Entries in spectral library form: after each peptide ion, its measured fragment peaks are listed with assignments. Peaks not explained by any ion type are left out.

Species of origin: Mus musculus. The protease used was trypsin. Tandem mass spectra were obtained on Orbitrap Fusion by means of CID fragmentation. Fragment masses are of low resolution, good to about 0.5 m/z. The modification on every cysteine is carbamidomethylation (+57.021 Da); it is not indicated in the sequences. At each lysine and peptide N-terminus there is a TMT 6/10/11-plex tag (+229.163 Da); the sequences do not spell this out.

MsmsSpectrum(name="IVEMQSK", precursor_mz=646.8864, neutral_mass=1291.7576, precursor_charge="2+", peakList=[(315.4,0.268,"a1"),(343.3,0.447,"b1"),(359.4,0.028,"y1-17"),(376.4,0.140,"y1"),(414.5,0.042,"a2"),(442.5,0.244,"b2"),(463.5,0.239,"y2"),(543.6,0.043,"a3"),(571.5,0.608,"b3"),(572.5,0.026,"b3+i"),(573.5,0.026,"y3-18"),(574.6,0.042,"y3-17"),(591.5,0.262,"y3"),(638.2,0.505,"prec-18^2"),(702.6,0.219,"b4"),(722.5,0.542,"y4"),(830.6,0.198,"b5"),(851.6,0.521,"y5"),(899.8,0.034,"b6-18"),(917.6,0.167,"b6"),(933.6,0.030,"y6-17"),(950.7,1.000,"y6")])
Estimated confidence: 99%